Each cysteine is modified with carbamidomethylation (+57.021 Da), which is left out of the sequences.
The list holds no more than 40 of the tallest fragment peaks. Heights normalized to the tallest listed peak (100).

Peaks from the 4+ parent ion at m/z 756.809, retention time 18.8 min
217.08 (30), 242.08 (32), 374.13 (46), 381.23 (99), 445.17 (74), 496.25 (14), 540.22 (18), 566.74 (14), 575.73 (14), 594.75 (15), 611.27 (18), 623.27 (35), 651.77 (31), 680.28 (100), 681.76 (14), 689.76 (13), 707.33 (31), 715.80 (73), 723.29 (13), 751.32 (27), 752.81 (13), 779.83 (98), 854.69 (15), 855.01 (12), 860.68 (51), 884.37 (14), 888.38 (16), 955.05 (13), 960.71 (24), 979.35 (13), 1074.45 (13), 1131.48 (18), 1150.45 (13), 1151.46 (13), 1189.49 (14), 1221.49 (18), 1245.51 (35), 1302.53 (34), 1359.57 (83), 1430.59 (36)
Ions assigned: y14++ at 680.28; y3+ at 381.23; y17++ at 779.83; y14+ at 1359.57; b4+ at 445.17; y15++ at 715.80; y31+++ at 860.68; b3+ at 374.13; y15+ at 1430.59; y12++ at 623.27; y12+ at 1245.51; y13+ at 1302.53; b2-H2O+ at 242.08; y13++ at 651.77; y16++ at 751.32; y34+++ at 960.71; y5+ at 611.27; y10+ at 1131.48; y7+ at 888.38; y11++ at 594.75; y4+ at 496.25; y32+++ at 884.37; y9+ at 1074.45; b10-NH3+ at 979.35; b17-NH3++ at 689.76
Peptide: [Carbamyl]-TDNAGDQHGGGGGGGGGAGAAGGGGGGENYDDPHK
Reliability: 0.90
Molecular formula: C117H170N44O52 | Intensity explained: 80% | Bond coverage: 16 of 34 | Protein match: Heterogeneous nuclear ribonucleoprotein L (HNRNPL, P14866) | Residues the ladder does not order: D2-N3, G5-A18, G27-E28, N29-Y30, P33-K35

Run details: In terms of species, the sample is from Homo sapiens. Experimental condition: strain: U2OS; treatment: untreated; time: 0 h; extract: His10-SUMO-2 conjugate purification (denaturing). Enzyme used for proteolysis: trypsin. Ions fragmented via HCD.